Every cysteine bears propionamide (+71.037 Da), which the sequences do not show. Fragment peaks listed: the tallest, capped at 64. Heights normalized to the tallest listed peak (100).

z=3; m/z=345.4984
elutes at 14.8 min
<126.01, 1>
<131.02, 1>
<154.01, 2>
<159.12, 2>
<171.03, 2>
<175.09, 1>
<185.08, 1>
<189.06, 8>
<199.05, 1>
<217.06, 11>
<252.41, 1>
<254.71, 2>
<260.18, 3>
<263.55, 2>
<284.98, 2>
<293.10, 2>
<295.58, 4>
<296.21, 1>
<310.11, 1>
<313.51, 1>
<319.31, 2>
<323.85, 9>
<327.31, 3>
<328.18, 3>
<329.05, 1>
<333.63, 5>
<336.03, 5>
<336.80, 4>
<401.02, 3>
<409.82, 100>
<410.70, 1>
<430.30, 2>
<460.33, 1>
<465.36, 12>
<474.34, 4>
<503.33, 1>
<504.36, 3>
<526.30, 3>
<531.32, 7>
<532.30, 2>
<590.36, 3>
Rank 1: SEYEEHIK
Confidence: near certain, 99%
Could also be: -
Elemental formula: C45H67N11O17
Calculated mass: 1033.4716 Da
Precursor mass error: +1.7 ppm
Backbone bonds with an ion: 4 of 7
Measured neutral mass: 1033.473 Da
Stretches of unproven order: Y3-E4, E5-H6, I7-K8
Peaks accounted for: 260.18 y2, 526.30 y4, 409.82 y6++, 474.34 y7++, 217.06 b2, 465.36 y7-H2O++, 189.06 a2

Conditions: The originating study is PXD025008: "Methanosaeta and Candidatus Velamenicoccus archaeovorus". Proteins were digested with trypsin. These are CID spectra acquired on LTQ Orbitrap Velos. Expect fragment mass errors of up to 0.5 m/z.